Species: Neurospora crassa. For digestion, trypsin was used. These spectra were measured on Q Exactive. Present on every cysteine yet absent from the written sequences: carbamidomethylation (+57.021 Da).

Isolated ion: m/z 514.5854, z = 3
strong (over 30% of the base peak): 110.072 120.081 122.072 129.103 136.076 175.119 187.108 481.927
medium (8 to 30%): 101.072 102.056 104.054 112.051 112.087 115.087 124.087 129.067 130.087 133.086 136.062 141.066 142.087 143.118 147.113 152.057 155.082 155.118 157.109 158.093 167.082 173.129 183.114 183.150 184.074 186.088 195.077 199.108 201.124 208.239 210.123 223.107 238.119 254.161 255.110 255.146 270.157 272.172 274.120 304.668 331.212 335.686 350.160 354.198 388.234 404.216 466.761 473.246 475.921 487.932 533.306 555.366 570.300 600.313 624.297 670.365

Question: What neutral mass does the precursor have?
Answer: 1540.734 Da, found by subtracting 1.00728 from the m/z and multiplying the difference by 3.

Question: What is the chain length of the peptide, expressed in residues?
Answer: Number of residues: 13.

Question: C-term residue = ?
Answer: The residue is arginine (R).

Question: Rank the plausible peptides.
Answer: RRPES[Phospho]VISSTSSR
Confidence: high

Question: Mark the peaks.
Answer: Imm-E 102.056, Imm-R-NH3 112.087, b_2(2+) 157.109, y_1-NH3 158.093, y_1 175.119, b_4(2+) 270.157, b_5-H3PO4(2+) 304.668, b_6-H3PO4(2+) 354.198, parent-H3PO4(3+) 481.927, y_6 624.297

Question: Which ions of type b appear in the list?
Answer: b2 and b4.